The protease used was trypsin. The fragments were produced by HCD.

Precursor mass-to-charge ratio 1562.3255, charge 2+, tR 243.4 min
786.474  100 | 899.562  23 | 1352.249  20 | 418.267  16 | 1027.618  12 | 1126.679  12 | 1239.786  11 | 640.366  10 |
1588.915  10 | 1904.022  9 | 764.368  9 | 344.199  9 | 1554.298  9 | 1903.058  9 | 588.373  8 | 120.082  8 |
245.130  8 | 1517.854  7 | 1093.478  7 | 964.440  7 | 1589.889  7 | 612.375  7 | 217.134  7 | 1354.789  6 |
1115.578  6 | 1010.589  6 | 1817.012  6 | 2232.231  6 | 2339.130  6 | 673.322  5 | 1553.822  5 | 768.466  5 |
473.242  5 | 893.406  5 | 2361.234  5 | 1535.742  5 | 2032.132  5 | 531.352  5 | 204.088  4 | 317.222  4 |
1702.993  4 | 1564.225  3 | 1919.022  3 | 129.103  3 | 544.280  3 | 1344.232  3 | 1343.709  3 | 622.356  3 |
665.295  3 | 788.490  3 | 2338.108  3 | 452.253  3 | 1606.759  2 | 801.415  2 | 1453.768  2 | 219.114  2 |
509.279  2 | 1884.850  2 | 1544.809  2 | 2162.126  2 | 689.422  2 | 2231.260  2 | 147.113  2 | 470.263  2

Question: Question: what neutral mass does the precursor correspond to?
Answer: 3122.636 Da, the result of (m/z minus 1.00728) times 2.

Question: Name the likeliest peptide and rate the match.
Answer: AFSDPFVEAEKSNLAYDIVQLPTGLTGIK, probability 0.99

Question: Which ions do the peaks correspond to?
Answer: y1 = 147.11, y3 = 317.22, y4 = 418.27, y5 = 531.35, y6 = 588.37, y7 = 689.42, y8 = 786.47, y9 = 899.56, y10 = 1027.62, y11 = 1126.68, y12 = 1239.79, y13 = 1354.79, y14 = 1517.85, y15 = 1588.92, y18 = 1903.06, y21 = 2231.26, y25^2+ = 1352.25, b2 = 219.11, b6 = 665.30, b7 = 764.37, b8 = 893.41, b9 = 964.44, b10 = 1093.48, b14 = 1535.74, b15 = 1606.76, b17 = 1884.85, y1-H2O = 129.10, y8-H2O = 768.47, y10-NH3 = 1010.59, y25-NH3^2+ = 1343.71, precursor-NH3^2+ = 1553.82, int PF-CO = 217.13, int PF = 245.13, int PFV = 344.20, int PTGLT = 470.26, int PFVE = 473.24, int PFVEA = 544.28, int PFVEAE = 673.32, immonium F = 120.08

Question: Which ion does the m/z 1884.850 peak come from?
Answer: Peak m/z 1884.850 -> b17: the first 17 residues (AFSDPFVEAEKSNLAYD), charge 1+.

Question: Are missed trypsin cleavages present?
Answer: The missed-cleavage count is 1, with no cut after K11.

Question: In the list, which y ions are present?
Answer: y1, y3, y4, y5, y6, y7, y8, y9, y10, y11, y12, y13, y14, y15, y18, y21 and y25.